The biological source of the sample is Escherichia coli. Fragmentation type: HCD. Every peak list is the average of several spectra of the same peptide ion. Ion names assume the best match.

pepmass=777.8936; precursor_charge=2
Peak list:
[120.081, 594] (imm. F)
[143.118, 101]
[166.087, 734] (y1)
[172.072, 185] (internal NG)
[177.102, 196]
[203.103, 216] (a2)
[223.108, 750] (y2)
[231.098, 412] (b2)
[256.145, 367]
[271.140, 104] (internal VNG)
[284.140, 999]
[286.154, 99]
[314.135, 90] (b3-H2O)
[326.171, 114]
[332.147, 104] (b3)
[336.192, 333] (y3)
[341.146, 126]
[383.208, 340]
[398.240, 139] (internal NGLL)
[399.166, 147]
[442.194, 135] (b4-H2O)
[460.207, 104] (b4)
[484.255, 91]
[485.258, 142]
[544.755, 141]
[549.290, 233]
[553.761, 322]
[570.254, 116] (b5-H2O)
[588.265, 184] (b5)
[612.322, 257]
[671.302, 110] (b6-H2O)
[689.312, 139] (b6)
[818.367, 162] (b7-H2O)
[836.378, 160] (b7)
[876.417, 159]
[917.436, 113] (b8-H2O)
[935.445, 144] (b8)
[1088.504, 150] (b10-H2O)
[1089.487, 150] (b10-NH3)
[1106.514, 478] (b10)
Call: TETQQTFVNGLLGF
Reliability: 0.99
Modified residues: none | Chemical formula: C70H107N17O23